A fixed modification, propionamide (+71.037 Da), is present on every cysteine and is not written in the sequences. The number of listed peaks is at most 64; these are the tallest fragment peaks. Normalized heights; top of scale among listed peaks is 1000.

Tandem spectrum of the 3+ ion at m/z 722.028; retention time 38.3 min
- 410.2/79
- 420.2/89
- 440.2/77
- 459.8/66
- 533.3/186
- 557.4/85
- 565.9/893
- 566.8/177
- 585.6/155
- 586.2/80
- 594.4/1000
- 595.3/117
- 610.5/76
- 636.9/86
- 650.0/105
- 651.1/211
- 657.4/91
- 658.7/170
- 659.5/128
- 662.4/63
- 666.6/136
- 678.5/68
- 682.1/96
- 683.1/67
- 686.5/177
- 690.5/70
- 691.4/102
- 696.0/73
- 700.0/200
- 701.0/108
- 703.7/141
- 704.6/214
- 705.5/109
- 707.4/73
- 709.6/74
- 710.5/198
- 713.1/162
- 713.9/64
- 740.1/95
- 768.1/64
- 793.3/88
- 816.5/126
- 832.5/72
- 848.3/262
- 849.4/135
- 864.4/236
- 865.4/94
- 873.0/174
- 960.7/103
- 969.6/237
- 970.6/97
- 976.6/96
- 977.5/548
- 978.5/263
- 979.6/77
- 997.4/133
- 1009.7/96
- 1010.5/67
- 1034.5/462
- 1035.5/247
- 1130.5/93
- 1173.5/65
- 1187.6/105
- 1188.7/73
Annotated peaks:
y(3): 420.2
y(4): 533.3
y(5): 662.4
y(7): 848.3
y(8): 976.6
y(10): 1130.5
y(10)^2: 565.9
y(11): 1187.6
y(11)^2: 594.4
y(12)^2: 651.1
y(13)^2: 686.5
y(18)^2: 969.6
b(7): 793.3
b(8): 864.4
b(9): 977.5
b(10): 1034.5
b(16)^2: 816.5
b(17)^2: 873.0
b(19)^2: 1009.7
y(7) M+1: 849.4
b(8) M+1: 865.4
b(9) M+1: 978.5
b(10) M+1: 1035.5
Best hit: IIDEHGQALGPGQEGELCVK
Estimated probability: 99%
Next best: nothing close
Modifications: only the fixed ones; Theoretical neutral mass: 2163.0630 Da; Explained intensity: 58%; Cleavages seen: 11 of 19

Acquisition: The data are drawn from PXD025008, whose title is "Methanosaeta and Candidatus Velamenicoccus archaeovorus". Experimental condition: run type: fraction series; organism: Methanosaeta and Candidatus Velamenicoccus archaeovorus (enrichment culture); material: cells; medium: methanogenic medium with limonene as carbon source; extract: 10 000 S pellet (10kS cells); fraction: gel slice 02. Proteins were subjected to digestion with trypsin. Acquired on LTQ Orbitrap Velos with CID. Fragments were measured at unit resolution, so match them within 0.5 m/z.